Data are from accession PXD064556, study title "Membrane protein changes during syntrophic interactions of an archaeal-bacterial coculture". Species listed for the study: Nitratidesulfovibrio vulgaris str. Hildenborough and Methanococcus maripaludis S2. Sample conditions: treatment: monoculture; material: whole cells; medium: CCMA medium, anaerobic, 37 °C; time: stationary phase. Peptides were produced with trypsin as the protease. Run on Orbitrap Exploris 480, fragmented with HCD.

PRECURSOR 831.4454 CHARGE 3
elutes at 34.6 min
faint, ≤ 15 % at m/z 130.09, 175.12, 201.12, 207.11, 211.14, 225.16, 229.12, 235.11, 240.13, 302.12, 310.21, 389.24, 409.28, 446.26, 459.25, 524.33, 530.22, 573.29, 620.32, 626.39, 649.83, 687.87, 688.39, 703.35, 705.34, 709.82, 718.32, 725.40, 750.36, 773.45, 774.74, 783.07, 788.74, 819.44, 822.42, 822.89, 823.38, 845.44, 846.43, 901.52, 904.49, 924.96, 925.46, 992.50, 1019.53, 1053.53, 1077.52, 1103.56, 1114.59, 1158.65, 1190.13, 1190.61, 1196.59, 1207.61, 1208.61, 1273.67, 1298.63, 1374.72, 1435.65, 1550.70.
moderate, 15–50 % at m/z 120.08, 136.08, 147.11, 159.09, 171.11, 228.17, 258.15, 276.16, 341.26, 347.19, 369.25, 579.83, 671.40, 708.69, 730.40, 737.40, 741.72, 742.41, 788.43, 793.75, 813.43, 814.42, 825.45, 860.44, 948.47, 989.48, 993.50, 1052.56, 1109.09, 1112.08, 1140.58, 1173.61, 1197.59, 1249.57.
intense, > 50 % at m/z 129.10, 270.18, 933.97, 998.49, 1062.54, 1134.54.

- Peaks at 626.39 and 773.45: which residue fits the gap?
  They sit 147.06 apart, and that matches phenylalanine (F) (residue mass 147.07).

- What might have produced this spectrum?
  IGVVKEFMDVTDEKIRNEIEK, 99%

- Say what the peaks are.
  998.49 -> y16^2, 1062.54 -> y17^2, 129.10 -> y1-H2O, 270.18 -> b3, 933.97 -> y15^2, 793.75 -> y20^3, 147.11 -> y1, 1112.08 -> y18^2, 737.40 -> y12^2, 120.08 -> imm(F), 579.83 -> y9^2, 825.45 -> precursor-H2O^3, 341.26 -> a4, 741.72 -> y18^3, 276.16 -> y2, 171.11 -> b2, 258.15 -> y2-H2O, 989.48 -> y16-H2O^2, 860.44 -> y14^2, 1173.61 -> b20^2, 1109.09 -> b19^2, 788.43 -> y6, 369.25 -> b4, 1052.56 -> b18^2, 228.17 -> internal-VK, 130.09 -> y1-NH3, 1019.53 -> b9, 1053.53 -> y17-H2O^2, 626.39 -> b6, 925.46 -> y15-NH3^2, 389.24 -> y3, 901.52 -> y7, 687.87 -> y11^2, 773.45 -> b7, 201.12 -> internal-VT, 1158.65 -> y9, 774.74 -> y19^3, 1374.72 -> y11, 1103.56 -> y18-NH3^2, 924.96 -> y15-H2O^2, 904.49 -> b8, 1190.13 -> y20^2, 1273.67 -> y10
Likely co-fragmented peptide: IDWDGEEMELVAEK/2 at m/z 832.38, with 229.12 -> b2, 347.19 -> y3, 446.26 -> y4, 688.39 -> y6, 948.47 -> y8, 1077.52 -> y9, 1134.54 -> y10, 1249.57 -> y11, 1435.65 -> y12